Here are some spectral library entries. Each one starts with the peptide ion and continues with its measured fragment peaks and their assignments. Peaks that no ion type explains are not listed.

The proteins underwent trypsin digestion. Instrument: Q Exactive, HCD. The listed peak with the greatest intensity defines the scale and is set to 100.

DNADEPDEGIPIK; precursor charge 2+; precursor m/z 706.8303
1. m/z 102.0556 (I 15) imm E
2. m/z 129.1026 (I 19) y1-H2O
3. m/z 147.1129 (I 26) y1
4. m/z 202.0822 (I 12) a2
5. m/z 213.0874 (I 21) int. PD
6. m/z 230.0775 (I 78) b2
7. m/z 245.0775 (I 15) int. DE
8. m/z 301.1152 (I 17) b3
9. m/z 357.2504 (I 100) y3
10. m/z 399.1143 (I 10) b4-NH3
11. m/z 416.1414 (I 12) b4
12. m/z 434.7426 (I 10) y8 2+
13. m/z 656.3956 (I 11) y6
14. m/z 868.4779 (I 90) y8
15. m/z 997.5302 (I 21) y9
16. m/z 1112.5497 (I 28) y10
17. m/z 1183.5787 (I 18) y11
Certainty: 99%

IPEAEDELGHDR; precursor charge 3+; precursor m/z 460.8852
1. m/z 102.0555 (I 39) imm E
2. m/z 110.0718 (I 28) imm H
3. m/z 175.1193 (I 61) y1
4. m/z 242.6176 (I 19) y4 2+
5. m/z 290.1473 (I 15) y2
6. m/z 298.1404 (I 18) int. PEA
7. m/z 423.1907 (I 99) y11 3+
8. m/z 427.2037 (I 19) y3
9. m/z 484.2271 (I 100) y4
10. m/z 521.2343 (I 40) y9 2+
11. m/z 542.2090 (I 26) int. PEAED
12. m/z 576.7518 (I 22) y10-H2O 2+
13. m/z 585.7535 (I 23) y10 2+
14. m/z 597.3120 (I 33) y5
15. m/z 634.2808 (I 38) y11 2+
16. m/z 671.2549 (I 18) int. PEAEDE
17. m/z 726.3537 (I 17) y6
18. m/z 841.3777 (I 33) y7
19. m/z 970.4218 (I 15) y8
20. m/z 1041.4628 (I 36) y9
Certainty: 99%

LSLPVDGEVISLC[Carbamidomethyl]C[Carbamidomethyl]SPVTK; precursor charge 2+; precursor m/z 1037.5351
1. m/z 147.1128 (I 13) y1
2. m/z 169.1337 (I 35) int. PV-CO
3. m/z 197.1287 (I 22) int. PV
4. m/z 248.1605 (I 15) y2
5. m/z 296.1972 (I 16) b3-H2O
6. m/z 312.1562 (I 53) int. PVD
7. m/z 444.2831 (I 31) y4
8. m/z 498.2190 (I 31) int. PVDGE
9. m/z 531.3173 (I 12) y5
10. m/z 597.2893 (I 41) int. PVDGEV
11. m/z 691.3450 (I 15) y6
12. m/z 851.3780 (I 37) y7
13. m/z 880.9332 (I 61) y16 2+
14. m/z 892.4753 (I 12) b9-H2O
15. m/z 937.4745 (I 18) y17 2+
16. m/z 964.4702 (I 22) y8
17. m/z 1051.4910 (I 100) y9
18. m/z 1164.5795 (I 73) y10
19. m/z 1263.6486 (I 42) y11
20. m/z 1449.7061 (I 36) y13
21. m/z 1564.7496 (I 51) y14
22. m/z 1663.8027 (I 12) y15
23. m/z 1760.8633 (I 25) y16
Certainty: 99%

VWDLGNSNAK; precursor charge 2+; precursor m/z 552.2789
1. m/z 129.1027 (I 19) y1-H2O
2. m/z 130.0866 (I 9) y1-NH3
3. m/z 147.1132 (I 22) y1
4. m/z 159.0914 (I 21) imm W
5. m/z 258.1612 (I 38) a2
6. m/z 286.1558 (I 28) b2
7. m/z 302.1156 (I 14) int. WD
8. m/z 401.1815 (I 22) b3
9. m/z 419.2275 (I 11) y4
10. m/z 494.2323 (I 11) y9-NH3 2+
11. m/z 533.2709 (I 9) y5
12. m/z 590.2919 (I 40) y6
13. m/z 703.3765 (I 38) y7
14. m/z 801.3782 (I 10) y8-NH3
15. m/z 818.4013 (I 100) y8
16. m/z 1004.4744 (I 17) y9
Certainty: 99%

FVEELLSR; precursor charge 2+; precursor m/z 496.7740
1. m/z 120.0811 (I 79) imm F
2. m/z 175.1191 (I 6) y1
3. m/z 201.1229 (I 3) int. LS
4. m/z 219.1493 (I 70) a2
5. m/z 229.1184 (I 2) int. VE
6. m/z 241.0817 (I 1) int. EE-H2O
7. m/z 245.1247 (I 3) y2-NH3
8. m/z 247.1444 (I 16) b2
9. m/z 259.0925 (I 3) int. EE
10. m/z 262.1515 (I 8) y2
11. m/z 354.1664 (I 3) int. EEL-H2O
12. m/z 358.1625 (I 1) int. VEE
13. m/z 358.2106 (I 2) y3-NH3
14. m/z 372.1767 (I 4) int. EEL
15. m/z 375.2356 (I 9) y3
16. m/z 376.1876 (I 3) b3
17. m/z 488.3196 (I 15) y4
18. m/z 505.2323 (I 1) b4
19. m/z 599.3523 (I 2) y5-H2O
20. m/z 617.3625 (I 23) y5
21. m/z 728.3946 (I 10) y6-H2O
22. m/z 746.4044 (I 100) y6
23. m/z 845.4719 (I 16) y7
Certainty: 99%

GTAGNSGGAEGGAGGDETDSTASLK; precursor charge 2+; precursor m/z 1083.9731
1. m/z 147.1132 (I 25) y1
2. m/z 260.1972 (I 14) y2
3. m/z 347.2296 (I 41) y3
4. m/z 418.2675 (I 29) y4
5. m/z 471.1891 (I 16) b6-NH3
6. m/z 519.3137 (I 15) y5
7. m/z 527.2203 (I 15) b7-H2O
8. m/z 606.3480 (I 52) y6
9. m/z 822.4198 (I 15) y8
10. m/z 951.4637 (I 15) y9
11. m/z 1075.4738 (I 45) precursor-NH3 2+
12. m/z 1123.5232 (I 20) y11
13. m/z 1180.5388 (I 82) y12
14. m/z 1181.5424 (I 100) y12 isotope
15. m/z 1308.5862 (I 32) y14
16. m/z 1365.6086 (I 81) y15
17. m/z 1494.6562 (I 42) y16
18. m/z 1679.7338 (I 26) y19
Certainty: 99%